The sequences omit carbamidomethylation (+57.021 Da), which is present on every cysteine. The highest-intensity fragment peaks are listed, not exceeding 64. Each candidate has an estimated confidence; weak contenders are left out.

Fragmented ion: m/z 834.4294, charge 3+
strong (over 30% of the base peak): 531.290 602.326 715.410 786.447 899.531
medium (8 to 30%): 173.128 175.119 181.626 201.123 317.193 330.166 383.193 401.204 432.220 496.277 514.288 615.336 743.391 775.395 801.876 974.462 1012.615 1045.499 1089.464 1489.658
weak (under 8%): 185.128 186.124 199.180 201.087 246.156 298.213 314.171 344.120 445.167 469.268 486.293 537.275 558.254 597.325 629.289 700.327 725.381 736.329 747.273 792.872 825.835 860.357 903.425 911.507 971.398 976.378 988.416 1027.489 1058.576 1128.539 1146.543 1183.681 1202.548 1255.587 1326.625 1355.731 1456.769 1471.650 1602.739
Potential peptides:
1. SLEALTQCAATGDGNILALAVDAAR, 99%
Modified residues: only the fixed ones
Precursor error: +2.9 ppm
Intensity explained: 81%
Backbone bonds with an ion: 21 of 24
Neutral mass: 2500.266 Da
Residues the ladder does not order: S1-L2, G12-D13, G14-N15
Interpreted peaks: a2 = 173.128, y1 = 175.119, AL internal = 185.128, EA internal = 201.087, b2 = 201.123, y2 = 246.156, ILA internal = 298.213, LEA internal = 314.171, y3 = 317.193, b3 = 330.166, GDGN internal = 344.120, b4-H2O = 383.193, b4 = 401.204, y4 = 432.220, a5 = 486.293, b5-H2O = 496.277, b5 = 514.288, y5 = 531.290, b6-H2O = 597.325, y6 = 602.326, b6 = 615.336, y7 = 715.410, b7-H2O = 725.381, b7 = 743.391, y8 = 786.447, y9 = 899.531, b8 = 903.425, b9 = 974.462, y10 = 1012.615, b10-H2O = 1027.489, b10 = 1045.499, b11-H2O = 1128.539, b11 = 1146.543, y12 = 1183.681, y14 = 1355.731, y15 = 1456.769, b15-H2O = 1471.650, b15 = 1489.658, b16 = 1602.739

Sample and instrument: Sampled organism(s): Cricetulus griseus. Recorded for this sample: strain: CHO-K1GS (non-antibody producing); material: cell pellet; medium: CD FortiCHO with 4 mM L-glutamine; treatment: cycloheximide before harvest; dose: 100 µg/ml for 5 min; time: 96 h (exponential phase). Enzyme used for proteolysis: trypsin. The peptide ions were fragmented by HCD; the mass spectrometer was Orbitrap Eclipse.